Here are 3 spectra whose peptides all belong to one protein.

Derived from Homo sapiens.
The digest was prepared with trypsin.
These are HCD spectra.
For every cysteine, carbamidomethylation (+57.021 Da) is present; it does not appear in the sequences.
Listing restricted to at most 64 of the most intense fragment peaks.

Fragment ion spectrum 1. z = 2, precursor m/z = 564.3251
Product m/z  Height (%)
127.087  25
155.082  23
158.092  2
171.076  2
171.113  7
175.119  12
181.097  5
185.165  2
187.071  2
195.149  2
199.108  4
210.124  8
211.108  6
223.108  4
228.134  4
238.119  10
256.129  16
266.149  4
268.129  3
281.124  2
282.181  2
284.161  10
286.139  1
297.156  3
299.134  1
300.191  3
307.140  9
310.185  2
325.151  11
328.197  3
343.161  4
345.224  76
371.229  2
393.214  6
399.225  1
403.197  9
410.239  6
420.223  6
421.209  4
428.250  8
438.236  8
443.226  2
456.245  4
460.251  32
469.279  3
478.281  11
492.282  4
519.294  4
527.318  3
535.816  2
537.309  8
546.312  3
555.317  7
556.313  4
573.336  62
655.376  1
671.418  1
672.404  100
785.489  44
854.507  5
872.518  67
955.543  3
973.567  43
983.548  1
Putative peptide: GPTSLVLN[+0.9840]GIR
Posterior probability: 0.99
Close rivals: none found
Peaks accounted for:
127.087: a(2)
155.082: b(2)
158.092: y(1)-NH3
171.113: int GI
175.119: y(1)
181.097: int PT-H2O
199.108: int PT
228.134: a(3)
238.119: b(3)-H2O
256.129: b(3)
268.129: int PTS-H2O
282.181: int SLV-H2O
286.139: int PTS
300.191: int SLV
325.151: b(4)-H2O
328.197: y(3)-NH3
343.161: b(4)
345.224: y(3)
399.225: int PTSL
428.250: y(8)-NH3^2
438.236: b(5)-H2O
443.226: y(4)-NH3
456.245: b(5)
460.251: y(4)
478.281: y(9)-H2O^2
527.318: a(6)
535.816: y(10)^2
555.317: b(6)
556.313: y(5)-NH3
573.336: y(5)
655.376: y(6)-NH3
672.404: y(6)
785.489: y(7)
854.507: y(8)-H2O
872.518: y(8)
973.567: y(9)

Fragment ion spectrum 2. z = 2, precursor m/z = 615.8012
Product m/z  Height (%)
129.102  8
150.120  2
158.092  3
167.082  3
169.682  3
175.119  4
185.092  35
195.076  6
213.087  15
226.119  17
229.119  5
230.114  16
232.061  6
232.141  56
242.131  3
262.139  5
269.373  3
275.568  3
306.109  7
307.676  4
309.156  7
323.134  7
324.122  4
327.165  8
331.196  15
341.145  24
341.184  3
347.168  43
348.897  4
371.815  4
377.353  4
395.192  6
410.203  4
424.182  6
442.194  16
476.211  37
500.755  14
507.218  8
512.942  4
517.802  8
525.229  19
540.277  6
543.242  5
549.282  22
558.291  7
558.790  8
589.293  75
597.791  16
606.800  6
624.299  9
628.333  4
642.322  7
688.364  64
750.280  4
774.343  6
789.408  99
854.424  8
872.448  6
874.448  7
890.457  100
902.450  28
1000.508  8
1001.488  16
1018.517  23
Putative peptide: DPQTTVIEN[+0.9840]GR
Posterior probability: 0.99
Close rivals: none found
Peaks accounted for:
158.092: y(1)-NH3
175.119: y(1)
185.092: a(2)
195.076: b(2)-H2O
213.087: b(2)
226.119: int PQ
230.114: int QT
232.141: y(2)
309.156: int PQT-H2O
323.134: b(3)-H2O
324.122: b(3)-NH3
327.165: int PQT
341.145: b(3)
347.168: y(3)
424.182: b(4)-H2O
442.194: b(4)
476.211: y(4)
500.755: y(9)-H2O^2
525.229: b(5)-H2O
543.242: b(5)
549.282: y(10)-H2O^2
558.291: y(10)^2
558.790: y(10)^2 M+1
589.293: y(5)
606.800: precursor-H2O^2
624.299: b(6)-H2O
688.364: y(6)
789.408: y(7)
872.448: y(8)-H2O
890.457: y(8)
1000.508: y(9)-H2O
1001.488: y(9)-NH3
1018.517: y(9)

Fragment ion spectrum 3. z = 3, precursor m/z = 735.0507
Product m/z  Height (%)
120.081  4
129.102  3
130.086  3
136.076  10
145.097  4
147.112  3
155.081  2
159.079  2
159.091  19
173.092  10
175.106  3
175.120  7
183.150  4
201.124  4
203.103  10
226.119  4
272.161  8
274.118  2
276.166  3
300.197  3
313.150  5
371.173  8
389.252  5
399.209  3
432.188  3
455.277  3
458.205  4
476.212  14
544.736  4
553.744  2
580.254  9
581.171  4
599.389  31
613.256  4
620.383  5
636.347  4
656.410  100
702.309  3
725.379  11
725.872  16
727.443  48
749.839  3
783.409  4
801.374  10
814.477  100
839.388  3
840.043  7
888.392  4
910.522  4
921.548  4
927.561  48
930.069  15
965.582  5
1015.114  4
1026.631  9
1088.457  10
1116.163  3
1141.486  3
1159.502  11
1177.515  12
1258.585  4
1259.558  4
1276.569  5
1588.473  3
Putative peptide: TTWSPQSSSGSAVLSAGPIITR
Posterior probability: 0.99
Close rivals: none found
Peaks accounted for:
155.081: int GP
159.091: immonium W
175.106: a(2)
175.120: y(1)
201.124: int LS
203.103: b(2)
226.119: int PQ
272.161: int LSA
274.118: int WS
276.166: y(2)
300.197: y(5)^2
313.150: int SPQ
371.173: b(3)-H2O
389.252: y(3)
455.277: y(9)-H2O^2
458.205: b(4)-H2O
476.212: b(4)
599.389: y(5)
656.410: y(6)
727.443: y(7)
814.477: y(8)
927.561: y(9)
1026.631: y(10)
1088.457: b(11)-H2O
1159.502: b(12)-H2O
1177.515: b(12)
1258.585: b(13)-H2O
1259.558: b(13)-NH3
1276.569: b(13)

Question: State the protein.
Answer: Zona pellucida-like domain-containing protein 1 (ZPLD1, Q8TCW7).

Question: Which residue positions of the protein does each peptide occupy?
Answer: DPQTTVIENGR (258-268), TTWSPQSSSGSAVLSAGPIITR (325-346), GPTSLVLNGIR (400-410).

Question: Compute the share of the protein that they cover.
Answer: Together they cover 44 out of 415 residues (11%).